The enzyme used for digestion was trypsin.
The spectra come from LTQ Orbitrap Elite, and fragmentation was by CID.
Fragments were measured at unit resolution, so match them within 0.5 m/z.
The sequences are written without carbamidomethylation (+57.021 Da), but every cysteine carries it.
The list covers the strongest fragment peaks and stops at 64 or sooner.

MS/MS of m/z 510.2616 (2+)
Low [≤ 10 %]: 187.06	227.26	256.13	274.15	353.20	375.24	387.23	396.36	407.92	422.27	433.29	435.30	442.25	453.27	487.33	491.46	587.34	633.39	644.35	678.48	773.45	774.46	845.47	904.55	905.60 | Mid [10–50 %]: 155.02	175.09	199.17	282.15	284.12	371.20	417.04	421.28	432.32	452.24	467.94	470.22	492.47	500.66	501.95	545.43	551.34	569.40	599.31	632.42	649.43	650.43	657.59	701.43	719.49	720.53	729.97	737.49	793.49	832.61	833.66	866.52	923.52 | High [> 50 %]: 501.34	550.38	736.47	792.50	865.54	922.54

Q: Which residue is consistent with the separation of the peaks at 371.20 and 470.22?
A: The step is 99.02; valine (V) has residue mass 99.07 and matches it.

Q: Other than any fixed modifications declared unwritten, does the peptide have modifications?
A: None to report.

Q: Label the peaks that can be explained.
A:
* 155.02 = b2
* 175.09 = y1
* 256.13 = a3
* 274.15 = y2
* 284.12 = b3
* 353.20 = b4-H2O
* 371.20 = b4
* 421.28 = y3
* 422.27 = y3+i
* 442.25 = a5
* 452.24 = b5-H2O
* 453.27 = b5-H2O+i
* 470.22 = b5
* 501.34 = prec-H2O(2+)
* 550.38 = y4
* 551.34 = y4+i
* 599.31 = b6
* 632.42 = y5-NH3
* 633.39 = y5-NH3+i
* 649.43 = y5
* 650.43 = y5+i
* 736.47 = y6
* 737.49 = y6+i
* 845.47 = b8
* 865.54 = y7
* 866.52 = y7+i
* 904.55 = y8-H2O
* 922.54 = y8
* 923.52 = y8+i

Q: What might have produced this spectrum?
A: PGESVEFVR 0.99

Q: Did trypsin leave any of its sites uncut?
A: None were missed.